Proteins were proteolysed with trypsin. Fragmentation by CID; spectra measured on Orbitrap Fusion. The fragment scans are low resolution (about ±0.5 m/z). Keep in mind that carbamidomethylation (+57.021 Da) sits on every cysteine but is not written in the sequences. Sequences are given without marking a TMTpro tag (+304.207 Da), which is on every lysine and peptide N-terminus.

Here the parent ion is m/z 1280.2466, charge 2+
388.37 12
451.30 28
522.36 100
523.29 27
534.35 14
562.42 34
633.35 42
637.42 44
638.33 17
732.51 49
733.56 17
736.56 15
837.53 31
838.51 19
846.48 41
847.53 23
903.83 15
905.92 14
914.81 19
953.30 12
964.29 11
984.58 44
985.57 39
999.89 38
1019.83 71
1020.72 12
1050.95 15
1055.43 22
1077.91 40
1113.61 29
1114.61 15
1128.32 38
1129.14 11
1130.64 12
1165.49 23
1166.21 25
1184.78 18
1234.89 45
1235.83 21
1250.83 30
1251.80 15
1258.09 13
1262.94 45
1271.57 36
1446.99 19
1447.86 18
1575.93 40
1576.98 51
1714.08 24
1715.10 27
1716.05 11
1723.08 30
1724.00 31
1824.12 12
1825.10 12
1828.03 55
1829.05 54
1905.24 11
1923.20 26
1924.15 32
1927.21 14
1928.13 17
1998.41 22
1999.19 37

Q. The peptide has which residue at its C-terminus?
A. K = lysine.

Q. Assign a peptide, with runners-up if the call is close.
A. TGVAVNKPAEFTVDAK
Conf.: fairly confident
Other contenders: TGVAVNPKAEFTVDAK, doubtful
Two adjacent residues could be the other way round.

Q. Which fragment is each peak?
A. 451.30 = y1 | 522.36 = y2 | 523.29 = y2+i | 534.35 = a3 | 562.42 = b3 | 633.35 = b4 | 637.42 = y3 | 638.33 = y3+i | 732.51 = b5 | 733.56 = b5+i | 736.56 = y4 | 837.53 = y5 | 838.51 = y5+i | 846.48 = b6 | 847.53 = b6+i | 914.81 = y11^2 | 964.29 = y12^2 | 984.58 = y6 | 999.89 = y13^2 | 1019.83 = b14^2 | 1077.91 = y15^2 | 1113.61 = y7 | 1114.61 = y7+i | 1184.78 = y8 | 1250.83 = a7 | 1271.57 = parent-H2O^2 | 1446.99 = b9 | 1447.86 = b9+i | 1575.93 = b10 | 1714.08 = y10 | 1715.10 = y10+i | 1723.08 = b11 | 1724.00 = b11+i | 1824.12 = b12 | 1825.10 = b12+i | 1828.03 = y11 | 1829.05 = y11+i | 1923.20 = b13 | 1924.15 = b13+i | 1927.21 = y12 | 1928.13 = y12+i

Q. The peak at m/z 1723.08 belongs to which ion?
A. The annotation at m/z 1723.08 is b11, which stands for the first 11 residues (TGVAVNKPAEF), charge 1+.